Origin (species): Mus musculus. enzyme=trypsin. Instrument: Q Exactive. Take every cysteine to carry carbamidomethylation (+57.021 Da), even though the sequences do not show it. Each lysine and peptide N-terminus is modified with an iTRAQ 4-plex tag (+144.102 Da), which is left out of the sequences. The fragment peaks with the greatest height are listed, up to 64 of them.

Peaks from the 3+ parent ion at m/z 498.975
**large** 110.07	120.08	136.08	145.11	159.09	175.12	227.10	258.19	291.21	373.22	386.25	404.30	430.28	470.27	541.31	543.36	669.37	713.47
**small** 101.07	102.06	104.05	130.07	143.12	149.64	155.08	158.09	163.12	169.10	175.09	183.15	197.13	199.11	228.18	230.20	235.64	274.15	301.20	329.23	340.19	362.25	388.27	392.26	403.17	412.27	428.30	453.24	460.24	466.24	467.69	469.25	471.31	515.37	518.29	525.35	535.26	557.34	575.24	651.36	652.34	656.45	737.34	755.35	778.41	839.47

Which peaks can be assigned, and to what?
| m/z | ion |
|---|---|
| 470.27 | y4 |
| 713.47 | b6 |
| 543.36 | b4 |
| 541.31 | y5 |
| 175.12 | y1 |
| 430.28 | b3 |
| 145.11 | cleaved tag |
| 669.37 | y6 |
| 373.22 | y3 |
| 258.19 | b1 |
| 412.27 | b3-H2O |
| 525.35 | b4-H2O |
| 453.24 | y4-NH3 |
| 656.45 | b5 |
| 652.34 | y6-NH3 |
| 199.11 | int PT |
| 515.37 | a4 |
| 235.64 | y4++ |
| 329.23 | b2 |
| 101.07 | Imm-Q |
| 169.10 | int AP |
| 158.09 | y1-NH3 |
| 230.20 | a1 |
| 651.36 | y6-H2O |
| 839.47 | y8 |

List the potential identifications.
LATLLGLQAPPTR (99%)

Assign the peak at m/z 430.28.
mz=430.28; ion=b3; description=the first 3 residues (LAT), charge 1+

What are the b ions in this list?
b1, b2, b3, b4, b5 and b6.

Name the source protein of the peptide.
Eukaryotic translation initiation factor 3 subunit A (Eif3a, P23116), residues 355 to 367.

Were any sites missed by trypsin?
No missed sites.